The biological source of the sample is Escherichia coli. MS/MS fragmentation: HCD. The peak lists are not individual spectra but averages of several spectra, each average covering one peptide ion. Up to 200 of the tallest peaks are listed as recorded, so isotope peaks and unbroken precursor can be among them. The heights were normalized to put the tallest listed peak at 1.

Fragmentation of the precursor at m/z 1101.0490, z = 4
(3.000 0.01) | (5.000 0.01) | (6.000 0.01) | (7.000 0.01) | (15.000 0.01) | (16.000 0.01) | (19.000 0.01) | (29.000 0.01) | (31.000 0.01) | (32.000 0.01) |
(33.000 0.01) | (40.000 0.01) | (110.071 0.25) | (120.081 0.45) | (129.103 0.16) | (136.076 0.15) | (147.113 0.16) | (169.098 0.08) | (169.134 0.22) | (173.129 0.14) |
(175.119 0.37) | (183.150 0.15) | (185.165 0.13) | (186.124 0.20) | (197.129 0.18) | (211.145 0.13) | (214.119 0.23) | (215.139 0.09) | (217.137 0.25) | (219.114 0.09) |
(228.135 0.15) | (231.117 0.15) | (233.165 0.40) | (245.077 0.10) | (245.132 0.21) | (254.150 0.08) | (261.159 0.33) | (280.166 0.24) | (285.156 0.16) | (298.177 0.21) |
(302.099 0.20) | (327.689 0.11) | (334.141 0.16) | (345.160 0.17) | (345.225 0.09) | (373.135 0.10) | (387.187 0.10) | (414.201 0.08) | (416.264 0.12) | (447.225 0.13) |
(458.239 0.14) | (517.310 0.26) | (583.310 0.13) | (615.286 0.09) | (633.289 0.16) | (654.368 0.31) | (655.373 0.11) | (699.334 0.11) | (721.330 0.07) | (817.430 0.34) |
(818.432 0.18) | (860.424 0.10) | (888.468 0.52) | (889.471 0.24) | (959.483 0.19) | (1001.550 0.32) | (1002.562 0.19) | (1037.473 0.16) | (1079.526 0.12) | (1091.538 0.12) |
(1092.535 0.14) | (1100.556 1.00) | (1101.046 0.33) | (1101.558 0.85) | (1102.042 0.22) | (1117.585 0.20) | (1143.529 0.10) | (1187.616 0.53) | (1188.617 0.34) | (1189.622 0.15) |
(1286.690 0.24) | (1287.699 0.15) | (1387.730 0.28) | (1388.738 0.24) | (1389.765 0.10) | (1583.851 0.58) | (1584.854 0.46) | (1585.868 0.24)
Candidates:
1. LFADEGLN[+0.9840]VMLVGDSLGM[+15.9949]TVQGHDSTLPVTVADIAYHTAAVR: 0.45
2. LFADEGLN[+0.9840]VM[+15.9949]LVGDSLGMTVQGHDSTLPVTVADIAYHTAAVR: 0.40
3. other: 0.15
Organism: Escherichia coli
Assignments (first sequence): {"110.071": "imm H", "120.081": "imm F", "136.076": "imm Y", "169.134": "internal PV-CO", "175.119": "y1", "183.150": "internal LP-CO", "197.129": "internal PV", "211.145": "internal LP", "215.139": "internal TL", "217.137": "internal ML-CO", "219.114": "internal FA", "228.135": "internal VQ", "231.117": "internal VM", "233.165": "a2", "245.077": "internal DE", "245.132": "internal ML", "261.159": "b2", "280.166": "internal PVT-H2O", "285.156": "internal VQG", "298.177": "internal PVT", "302.099": "internal DEG", "327.689": "y6 2+", "334.141": "internal FAD", "345.225": "y3", "373.135": "internal ADEG", "387.187": "internal TVAD", "416.264": "y4", "447.225": "b4", "517.310": "y5", "583.310": "internal PVTVAD", "633.289": "b6", "654.368": "y6", "655.373": "y6 isotope", "817.430": "y7", "818.432": "y7 isotope", "888.468": "y8", "889.471": "y8 isotope", "1001.550": "y9", "1002.562": "y9 isotope", "1101.046": "prec 4+", "1187.616": "y11", "1188.617": "y11 isotope", "1189.622": "y11 2nd isotope", "1286.690": "y12", "1287.699": "y12 isotope", "1387.730": "y13", "1388.738": "y13 isotope", "1583.851": "y15", "1584.854": "y15 isotope", "1585.868": "y15 2nd isotope"}